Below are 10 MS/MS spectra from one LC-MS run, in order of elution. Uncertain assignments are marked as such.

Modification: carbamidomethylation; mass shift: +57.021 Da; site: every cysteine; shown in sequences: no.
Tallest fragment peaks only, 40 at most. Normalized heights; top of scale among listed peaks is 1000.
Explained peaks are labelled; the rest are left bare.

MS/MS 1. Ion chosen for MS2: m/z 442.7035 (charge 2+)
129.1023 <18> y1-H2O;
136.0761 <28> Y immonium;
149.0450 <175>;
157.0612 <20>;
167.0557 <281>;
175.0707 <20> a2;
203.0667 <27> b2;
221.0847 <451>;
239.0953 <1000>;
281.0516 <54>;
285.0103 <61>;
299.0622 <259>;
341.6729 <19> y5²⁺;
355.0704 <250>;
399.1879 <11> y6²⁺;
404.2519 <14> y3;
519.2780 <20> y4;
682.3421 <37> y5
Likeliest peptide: SDYDKEK
Certainty: highly likely
Error: +0.1 ppm
Stretches of unproven order: K5-K7

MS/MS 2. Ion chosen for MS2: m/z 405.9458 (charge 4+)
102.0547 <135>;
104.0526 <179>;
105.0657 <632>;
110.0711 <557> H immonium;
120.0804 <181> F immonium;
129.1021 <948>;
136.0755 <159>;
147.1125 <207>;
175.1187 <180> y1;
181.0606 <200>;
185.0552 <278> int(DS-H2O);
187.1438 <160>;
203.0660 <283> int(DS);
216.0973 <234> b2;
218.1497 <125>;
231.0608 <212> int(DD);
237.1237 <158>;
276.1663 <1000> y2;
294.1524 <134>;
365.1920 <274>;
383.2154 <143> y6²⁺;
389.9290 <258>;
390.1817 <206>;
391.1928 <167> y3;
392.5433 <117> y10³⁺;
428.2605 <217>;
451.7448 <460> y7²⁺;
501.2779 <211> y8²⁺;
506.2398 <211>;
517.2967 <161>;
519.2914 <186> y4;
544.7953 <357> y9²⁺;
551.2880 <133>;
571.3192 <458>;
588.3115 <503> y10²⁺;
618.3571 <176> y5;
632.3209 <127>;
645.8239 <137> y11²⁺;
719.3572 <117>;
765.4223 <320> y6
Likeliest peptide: SQDDSSVHFVKDTR
Certainty: almost certain
Error: +0.1 ppm
Species: Bacteroides intestinalis
Stretches of unproven order: S1-Q2
Probably mixed in: GHVAMSDGEIAK, 3+, precursor 405.53. Ions: 147.1125 = y1, 218.1497 = y2, 365.1920 = b4, 517.2967 = y5, 632.3209 = y6, 719.3572 = y7

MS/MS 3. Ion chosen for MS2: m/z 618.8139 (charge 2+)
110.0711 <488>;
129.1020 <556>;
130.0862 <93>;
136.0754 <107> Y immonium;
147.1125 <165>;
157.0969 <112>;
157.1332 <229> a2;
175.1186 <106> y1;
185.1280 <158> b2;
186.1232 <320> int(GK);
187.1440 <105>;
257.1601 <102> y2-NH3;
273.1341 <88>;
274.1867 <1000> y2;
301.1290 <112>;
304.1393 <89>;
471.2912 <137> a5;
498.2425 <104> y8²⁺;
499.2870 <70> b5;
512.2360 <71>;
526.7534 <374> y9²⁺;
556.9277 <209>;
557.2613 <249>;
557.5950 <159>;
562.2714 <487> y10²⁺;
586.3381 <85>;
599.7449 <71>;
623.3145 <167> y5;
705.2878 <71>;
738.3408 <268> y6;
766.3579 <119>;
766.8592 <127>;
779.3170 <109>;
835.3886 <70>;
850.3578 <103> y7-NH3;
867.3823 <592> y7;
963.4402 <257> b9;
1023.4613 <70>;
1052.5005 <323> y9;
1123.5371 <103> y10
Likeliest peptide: IAGKEDYADVR
Certainty: almost certain
Error: -1.1 ppm
Stretches of unproven order: Y7-D9

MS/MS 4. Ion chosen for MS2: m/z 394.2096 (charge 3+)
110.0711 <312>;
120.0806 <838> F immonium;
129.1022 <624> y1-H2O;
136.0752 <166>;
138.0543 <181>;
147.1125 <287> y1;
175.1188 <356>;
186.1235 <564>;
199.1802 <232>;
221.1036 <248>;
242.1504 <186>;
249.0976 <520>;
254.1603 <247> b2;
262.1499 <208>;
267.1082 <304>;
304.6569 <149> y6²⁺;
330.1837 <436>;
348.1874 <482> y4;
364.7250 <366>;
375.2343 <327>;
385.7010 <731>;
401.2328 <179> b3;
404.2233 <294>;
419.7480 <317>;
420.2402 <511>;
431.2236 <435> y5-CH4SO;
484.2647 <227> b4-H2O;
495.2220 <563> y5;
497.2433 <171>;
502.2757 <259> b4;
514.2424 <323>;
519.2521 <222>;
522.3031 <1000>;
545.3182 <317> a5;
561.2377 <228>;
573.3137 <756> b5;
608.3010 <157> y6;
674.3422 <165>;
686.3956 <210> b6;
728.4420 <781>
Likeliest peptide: RPFTAIM[Oxidation]GGSK
Certainty: almost certain
Error: -0.0 ppm
Stretches of unproven order: R1-P2, G8-S10

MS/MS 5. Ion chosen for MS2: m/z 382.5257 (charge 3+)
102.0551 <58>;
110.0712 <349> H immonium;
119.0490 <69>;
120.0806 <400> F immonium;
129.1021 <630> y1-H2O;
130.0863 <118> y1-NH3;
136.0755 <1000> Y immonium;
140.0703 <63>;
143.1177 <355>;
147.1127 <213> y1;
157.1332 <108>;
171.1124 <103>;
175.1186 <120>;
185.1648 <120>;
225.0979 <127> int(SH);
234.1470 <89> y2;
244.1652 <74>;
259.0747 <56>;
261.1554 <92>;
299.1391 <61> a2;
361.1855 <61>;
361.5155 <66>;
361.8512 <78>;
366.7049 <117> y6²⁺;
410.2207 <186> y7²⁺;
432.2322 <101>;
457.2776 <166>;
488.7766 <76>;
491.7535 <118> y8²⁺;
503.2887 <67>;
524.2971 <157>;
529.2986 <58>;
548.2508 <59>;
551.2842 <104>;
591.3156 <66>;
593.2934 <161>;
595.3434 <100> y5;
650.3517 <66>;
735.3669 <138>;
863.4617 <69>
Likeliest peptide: YYSHFTISK
Certainty: almost certain
Error: -0.0 ppm
Stretches of unproven order: F5-I7

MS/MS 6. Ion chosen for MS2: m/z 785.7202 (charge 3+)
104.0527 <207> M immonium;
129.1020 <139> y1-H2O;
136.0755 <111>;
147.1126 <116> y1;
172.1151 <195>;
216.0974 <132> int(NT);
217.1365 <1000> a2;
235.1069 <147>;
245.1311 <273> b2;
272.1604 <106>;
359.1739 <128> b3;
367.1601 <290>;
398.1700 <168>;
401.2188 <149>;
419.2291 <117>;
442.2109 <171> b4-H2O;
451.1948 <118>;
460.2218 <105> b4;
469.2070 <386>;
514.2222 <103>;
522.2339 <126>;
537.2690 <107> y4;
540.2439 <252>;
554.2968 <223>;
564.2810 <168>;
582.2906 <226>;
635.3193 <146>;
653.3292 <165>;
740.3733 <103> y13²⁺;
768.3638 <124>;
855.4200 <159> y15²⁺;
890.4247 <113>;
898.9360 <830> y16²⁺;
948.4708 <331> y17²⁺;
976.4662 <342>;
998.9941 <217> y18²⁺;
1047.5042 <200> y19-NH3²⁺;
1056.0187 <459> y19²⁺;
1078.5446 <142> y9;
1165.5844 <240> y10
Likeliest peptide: MINTVSTESNLSGLNKEDFQK
Certainty: almost certain
Error: -1.5 ppm
Stretches of unproven order: M1-I2, T7-E8, S9-L11, G13-E17, D18-Q20

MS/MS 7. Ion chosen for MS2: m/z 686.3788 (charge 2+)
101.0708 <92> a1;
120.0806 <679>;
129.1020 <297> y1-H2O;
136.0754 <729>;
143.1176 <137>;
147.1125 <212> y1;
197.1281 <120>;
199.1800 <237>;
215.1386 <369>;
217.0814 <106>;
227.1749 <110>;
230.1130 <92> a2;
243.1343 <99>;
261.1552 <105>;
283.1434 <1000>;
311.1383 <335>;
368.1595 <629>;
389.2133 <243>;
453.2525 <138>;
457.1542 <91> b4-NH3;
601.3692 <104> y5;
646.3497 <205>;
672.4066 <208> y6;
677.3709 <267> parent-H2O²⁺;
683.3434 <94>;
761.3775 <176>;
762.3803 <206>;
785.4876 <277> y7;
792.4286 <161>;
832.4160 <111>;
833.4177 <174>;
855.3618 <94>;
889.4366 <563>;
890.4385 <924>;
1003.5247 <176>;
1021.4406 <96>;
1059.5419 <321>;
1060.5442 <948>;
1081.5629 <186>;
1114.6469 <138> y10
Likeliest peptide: QESEILAVQNIK
Certainty: highly likely
Error: +1.8 ppm
Stretches of unproven order: Q1-E2, S3-I5, V8-I11
Probably mixed in: FYGLGADGTVGANK, 2+, precursor 685.34. Ions: 261.1552 = y2, 311.1383 = b2, 368.1595 = b3, 389.2133 = y4, 646.3497 = y7, 761.3775 = y8, 832.4160 = y9, 889.4366 = y10, 1059.5419 = y12

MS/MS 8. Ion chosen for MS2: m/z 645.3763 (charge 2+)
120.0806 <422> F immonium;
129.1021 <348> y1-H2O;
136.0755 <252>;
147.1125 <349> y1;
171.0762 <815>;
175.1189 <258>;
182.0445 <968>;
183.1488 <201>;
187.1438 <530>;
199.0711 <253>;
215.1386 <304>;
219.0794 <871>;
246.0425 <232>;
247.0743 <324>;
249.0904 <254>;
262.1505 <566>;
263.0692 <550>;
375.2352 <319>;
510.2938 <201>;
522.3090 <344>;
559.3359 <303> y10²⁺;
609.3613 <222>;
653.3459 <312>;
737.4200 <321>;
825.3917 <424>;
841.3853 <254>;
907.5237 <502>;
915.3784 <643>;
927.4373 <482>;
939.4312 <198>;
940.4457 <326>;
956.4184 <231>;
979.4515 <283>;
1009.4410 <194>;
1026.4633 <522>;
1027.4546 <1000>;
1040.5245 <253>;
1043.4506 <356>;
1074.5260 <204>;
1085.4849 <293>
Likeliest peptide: TAFGIDKILSPK
Certainty: about even
Probably mixed in: DM[Oxidation]SNGDMFLSR, 2+, precursor 644.77. Ions: 175.1189 = y1, 262.1505 = y2, 263.0692 = b2, 375.2352 = y3, 653.3459 = y5, 825.3917 = y7, 939.4312 = y8, 1026.4633 = y9

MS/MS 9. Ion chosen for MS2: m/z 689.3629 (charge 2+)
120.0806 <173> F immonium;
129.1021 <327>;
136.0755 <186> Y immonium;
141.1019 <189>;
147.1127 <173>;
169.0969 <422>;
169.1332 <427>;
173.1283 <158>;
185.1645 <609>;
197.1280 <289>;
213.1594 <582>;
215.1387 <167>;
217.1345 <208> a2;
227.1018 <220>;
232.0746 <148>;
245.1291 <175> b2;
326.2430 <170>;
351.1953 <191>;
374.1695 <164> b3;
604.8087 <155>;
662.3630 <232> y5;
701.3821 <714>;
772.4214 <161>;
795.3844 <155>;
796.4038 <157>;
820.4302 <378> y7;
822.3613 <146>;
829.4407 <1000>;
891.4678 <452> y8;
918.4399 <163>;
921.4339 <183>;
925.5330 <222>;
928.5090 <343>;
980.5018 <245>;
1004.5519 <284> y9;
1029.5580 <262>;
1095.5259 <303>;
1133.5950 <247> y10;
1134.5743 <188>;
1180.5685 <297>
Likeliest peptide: FPELASAPQYVR
Certainty: highly likely
Error: +1.7 ppm
Stretches of unproven order: F1-P2, S6-A7, P8-R12
Probably mixed in: VLLVDKEGAITVGAPTVEGAK, 3+, precursor 689.73. Ions: 147.1127 = y1, 213.1594 = b2, 326.2430 = b3, 701.3821 = y7, 772.4214 = y8, 829.4407 = y9, 925.5330 = b9, 928.5090 = y10, 1029.5580 = y11

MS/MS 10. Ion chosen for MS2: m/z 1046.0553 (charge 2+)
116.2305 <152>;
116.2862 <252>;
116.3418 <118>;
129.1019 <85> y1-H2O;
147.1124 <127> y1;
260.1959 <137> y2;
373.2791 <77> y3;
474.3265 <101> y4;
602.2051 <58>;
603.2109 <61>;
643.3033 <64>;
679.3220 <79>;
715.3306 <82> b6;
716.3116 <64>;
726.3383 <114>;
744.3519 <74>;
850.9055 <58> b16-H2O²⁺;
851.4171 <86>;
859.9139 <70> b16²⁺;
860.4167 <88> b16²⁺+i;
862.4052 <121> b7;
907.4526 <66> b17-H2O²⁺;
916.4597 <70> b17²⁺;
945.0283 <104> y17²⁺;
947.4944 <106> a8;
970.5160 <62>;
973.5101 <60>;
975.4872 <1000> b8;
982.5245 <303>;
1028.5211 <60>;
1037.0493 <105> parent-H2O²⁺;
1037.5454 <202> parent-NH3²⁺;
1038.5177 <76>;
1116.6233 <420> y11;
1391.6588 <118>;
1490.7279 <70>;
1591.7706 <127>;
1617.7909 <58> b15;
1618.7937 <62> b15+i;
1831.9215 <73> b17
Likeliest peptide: SDRENIFIPTSGSNVTLIK
Certainty: more likely than not
Close rivals: SDRENIFIPTSGSNVTLLK (less likely)
The I/L forms fit the peaks equally well.

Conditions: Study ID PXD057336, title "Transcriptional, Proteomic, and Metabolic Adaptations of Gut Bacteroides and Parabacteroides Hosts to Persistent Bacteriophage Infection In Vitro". Proteins were subjected to digestion with trypsin. Instrument: Orbitrap Exploris 480; fragmentation: HCD.